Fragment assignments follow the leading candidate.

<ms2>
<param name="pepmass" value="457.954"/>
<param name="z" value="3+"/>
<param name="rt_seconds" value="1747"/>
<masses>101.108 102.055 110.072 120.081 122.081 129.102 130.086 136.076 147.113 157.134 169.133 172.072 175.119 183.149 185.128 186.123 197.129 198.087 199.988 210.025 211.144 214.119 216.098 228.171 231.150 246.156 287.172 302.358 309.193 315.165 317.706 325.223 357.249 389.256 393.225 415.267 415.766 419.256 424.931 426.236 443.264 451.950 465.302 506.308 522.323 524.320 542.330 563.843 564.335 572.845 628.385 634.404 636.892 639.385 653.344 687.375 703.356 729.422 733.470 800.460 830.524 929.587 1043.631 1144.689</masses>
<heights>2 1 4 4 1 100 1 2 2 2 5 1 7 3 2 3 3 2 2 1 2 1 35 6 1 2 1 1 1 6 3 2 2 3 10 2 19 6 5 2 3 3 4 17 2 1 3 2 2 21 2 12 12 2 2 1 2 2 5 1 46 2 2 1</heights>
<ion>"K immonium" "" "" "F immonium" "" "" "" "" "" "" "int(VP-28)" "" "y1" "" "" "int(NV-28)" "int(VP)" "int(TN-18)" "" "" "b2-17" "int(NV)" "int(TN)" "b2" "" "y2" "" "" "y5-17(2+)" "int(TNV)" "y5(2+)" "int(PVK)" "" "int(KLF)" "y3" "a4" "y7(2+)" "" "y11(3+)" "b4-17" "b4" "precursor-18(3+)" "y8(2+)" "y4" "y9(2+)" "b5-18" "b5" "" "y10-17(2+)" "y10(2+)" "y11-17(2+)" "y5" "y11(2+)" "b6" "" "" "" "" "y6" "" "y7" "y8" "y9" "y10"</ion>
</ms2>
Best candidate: VKTNVPVKLFAR [confident, 99%]
Modified residues: none
Elemental formula: C64H110N18O15
Share of listed intensity explained: 65%
Backbone bonds with an ion: 11 of 11
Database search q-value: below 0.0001
Species: Homo sapiens
Precursor neutral mass: 1370.840 Da
Stretches of unproven order: none

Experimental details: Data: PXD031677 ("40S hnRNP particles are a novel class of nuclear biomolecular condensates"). The specimen is from Homo sapiens. Cleavage enzyme: trypsin.